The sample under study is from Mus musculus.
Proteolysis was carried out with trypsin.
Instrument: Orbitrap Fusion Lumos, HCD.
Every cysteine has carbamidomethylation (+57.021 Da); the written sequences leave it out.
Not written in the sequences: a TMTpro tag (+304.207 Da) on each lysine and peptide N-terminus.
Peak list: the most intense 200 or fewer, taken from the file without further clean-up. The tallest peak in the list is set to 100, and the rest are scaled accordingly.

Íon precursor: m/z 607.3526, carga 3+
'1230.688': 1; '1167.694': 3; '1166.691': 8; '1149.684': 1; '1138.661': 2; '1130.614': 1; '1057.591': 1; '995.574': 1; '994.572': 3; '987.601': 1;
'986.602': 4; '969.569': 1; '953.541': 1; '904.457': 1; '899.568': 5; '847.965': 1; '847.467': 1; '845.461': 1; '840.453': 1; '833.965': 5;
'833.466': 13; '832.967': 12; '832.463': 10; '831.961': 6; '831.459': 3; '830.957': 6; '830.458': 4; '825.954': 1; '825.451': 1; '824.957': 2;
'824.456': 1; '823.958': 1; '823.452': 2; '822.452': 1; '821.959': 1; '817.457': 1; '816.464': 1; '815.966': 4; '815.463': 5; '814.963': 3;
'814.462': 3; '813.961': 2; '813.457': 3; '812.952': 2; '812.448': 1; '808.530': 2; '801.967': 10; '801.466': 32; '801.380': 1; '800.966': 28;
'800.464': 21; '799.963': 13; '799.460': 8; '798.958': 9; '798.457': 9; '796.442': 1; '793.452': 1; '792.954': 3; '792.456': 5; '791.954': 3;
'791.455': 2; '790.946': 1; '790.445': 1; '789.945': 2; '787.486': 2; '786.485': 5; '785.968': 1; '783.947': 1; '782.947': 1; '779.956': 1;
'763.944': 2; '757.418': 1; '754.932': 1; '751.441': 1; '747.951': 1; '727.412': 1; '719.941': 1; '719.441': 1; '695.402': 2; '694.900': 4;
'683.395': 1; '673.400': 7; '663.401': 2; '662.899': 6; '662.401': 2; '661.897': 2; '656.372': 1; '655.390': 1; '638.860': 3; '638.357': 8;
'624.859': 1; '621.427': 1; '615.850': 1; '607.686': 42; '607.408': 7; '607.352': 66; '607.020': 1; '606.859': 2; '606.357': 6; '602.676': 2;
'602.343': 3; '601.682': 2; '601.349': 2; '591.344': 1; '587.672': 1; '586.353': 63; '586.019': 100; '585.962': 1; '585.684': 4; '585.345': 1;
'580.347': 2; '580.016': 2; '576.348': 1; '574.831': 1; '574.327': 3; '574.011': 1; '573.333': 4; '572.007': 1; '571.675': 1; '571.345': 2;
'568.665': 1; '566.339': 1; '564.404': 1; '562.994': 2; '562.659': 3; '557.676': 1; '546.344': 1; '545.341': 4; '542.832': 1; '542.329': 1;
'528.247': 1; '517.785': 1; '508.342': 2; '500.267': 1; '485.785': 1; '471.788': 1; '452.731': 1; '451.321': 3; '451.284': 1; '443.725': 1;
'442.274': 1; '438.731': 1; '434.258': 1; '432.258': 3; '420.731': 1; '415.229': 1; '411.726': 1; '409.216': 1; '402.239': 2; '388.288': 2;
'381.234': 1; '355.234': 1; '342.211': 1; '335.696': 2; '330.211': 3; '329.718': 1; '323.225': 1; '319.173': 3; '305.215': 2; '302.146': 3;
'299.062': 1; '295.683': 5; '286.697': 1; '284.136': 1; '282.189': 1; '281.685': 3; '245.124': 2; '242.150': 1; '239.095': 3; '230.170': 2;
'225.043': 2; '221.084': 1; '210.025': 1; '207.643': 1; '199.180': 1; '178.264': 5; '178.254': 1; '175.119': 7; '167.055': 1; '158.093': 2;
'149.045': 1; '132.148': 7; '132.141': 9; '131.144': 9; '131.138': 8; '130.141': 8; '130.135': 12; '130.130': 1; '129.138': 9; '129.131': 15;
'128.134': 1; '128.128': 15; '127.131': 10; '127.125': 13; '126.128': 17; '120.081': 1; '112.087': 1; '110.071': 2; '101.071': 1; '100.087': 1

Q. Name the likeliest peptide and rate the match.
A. ERPM(+15.99)SLLQLLGSR
Est. probability: 99%

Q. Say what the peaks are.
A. 175.119 y(1), 319.173 y(3), 432.258 y(4), 545.341 y(5), 673.400 y(6), 786.485 y(7), 899.568 y(8), 986.602 y(9), 1230.688 y(11), 615.850 y(11)++, 434.258 b(1), 295.683 b(2)++, 517.785 b(6)++, 574.327 b(7)++, 638.357 b(8)++, 694.900 b(9)++, 751.441 b(10)++, 779.956 b(11)++, 158.093 y(1)-NH3, 245.124 y(2)-NH3, 302.146 y(3)-NH3, 415.229 y(4)-NH3, 655.390 y(6)-H2O, 656.372 y(6)-NH3, 969.569 y(9)-NH3, 1166.691 y(11)-CH4SO, 573.333 b(2)-NH3, 335.696 b(3)-NH3++, 409.216 b(4)-NH3++, 904.457 b(5)-NH3, 452.731 b(5)-NH3++, 1130.614 b(7)-NH3, 814.462 b(12)-H2O++, 586.019 precursor-CH4SO+++, 601.349 precursor-H2O+++, 607.352 precursor+++, 101.071 immonium Q, 112.087 immonium R-NH3, 305.215 intact tag, 126.128 reporter ion, 127.125 reporter ion, 127.131 reporter ion, 128.128 reporter ion, 128.134 reporter ion, 129.131 reporter ion, 129.138 reporter ion, 130.130 reporter ion, 130.135 reporter ion, 130.141 reporter ion, 131.138 reporter ion, 131.144 reporter ion, 132.141 reporter ion, 132.148 reporter ion, 546.344 y(5) isotope, 574.831 b(7)++ isotope, 586.353 precursor-CH4SO+++ isotope, 601.682 precursor-H2O+++ isotope, 607.686 precursor+++ isotope, 638.860 b(8)++ isotope, 695.402 b(9)++ isotope, 787.486 y(7) isotope, 814.963 b(12)-H2O++ isotope, 815.463 b(12)-H2O++ 2nd isotope, 815.966 b(12)-H2O++ 3rd isotope, 987.601 y(9) isotope, 1167.694 y(11)-CH4SO isotope

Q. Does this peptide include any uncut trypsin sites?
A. Zero.